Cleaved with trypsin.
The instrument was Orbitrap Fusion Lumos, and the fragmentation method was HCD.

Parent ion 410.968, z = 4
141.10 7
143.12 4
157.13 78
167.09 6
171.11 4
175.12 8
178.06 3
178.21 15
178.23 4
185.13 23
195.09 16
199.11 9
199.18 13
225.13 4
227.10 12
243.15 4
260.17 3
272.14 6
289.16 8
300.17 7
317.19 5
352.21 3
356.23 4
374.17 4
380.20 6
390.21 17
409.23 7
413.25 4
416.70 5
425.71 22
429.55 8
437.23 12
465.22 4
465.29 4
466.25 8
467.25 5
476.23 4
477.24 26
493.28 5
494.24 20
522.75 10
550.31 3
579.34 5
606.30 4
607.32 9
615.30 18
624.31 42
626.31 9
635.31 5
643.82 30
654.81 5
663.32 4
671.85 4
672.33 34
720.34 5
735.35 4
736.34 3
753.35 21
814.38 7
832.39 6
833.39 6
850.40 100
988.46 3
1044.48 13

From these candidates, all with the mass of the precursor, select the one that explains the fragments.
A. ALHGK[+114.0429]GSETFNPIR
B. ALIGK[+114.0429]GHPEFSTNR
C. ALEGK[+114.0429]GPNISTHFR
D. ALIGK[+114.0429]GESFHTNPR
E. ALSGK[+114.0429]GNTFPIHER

B - ALIGK[+114.0429]GHPEFSTNR. Matching b and y ions: 2 for A, 14 for B, 2 for C, 9 for D and 2 for E.

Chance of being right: 0.99
Fragment ions: 850.40 is y7 | 157.13 is a2 | 624.31 is y5 | 672.33 is y11^2+ | 643.82 is y10^2+ | 477.24 is y4 | 185.13 is b2 | 425.71 is y7^2+ | 753.35 is y6 | 494.24 is int GK[+114.0429]GH | 390.21 is y3 | 195.09 is int GH | 1044.48 is y9 | 227.10 is int PE | 437.23 is int K[+114.0429]GH | 522.75 is y9^2+ | 199.11 is int PE-CO | 289.16 is y2 | 429.55 is y10^3+ | 175.12 is y1 | 300.17 is int GK[+114.0429] | 833.39 is y7-NH3 | 167.09 is int GH-CO | 832.39 is y7-H2O | 272.14 is y2-NH3 | 635.31 is y10-NH3^2+ | 416.70 is y7-H2O^2+ | 663.32 is y11-H2O^2+ | 735.35 is y6-H2O | 171.11 is int IG | 606.30 is y5-H2O | 143.12 is int IG-CO | 413.25 is int IGK[+114.0429] | 374.17 is int PEF | 736.34 is y6-NH3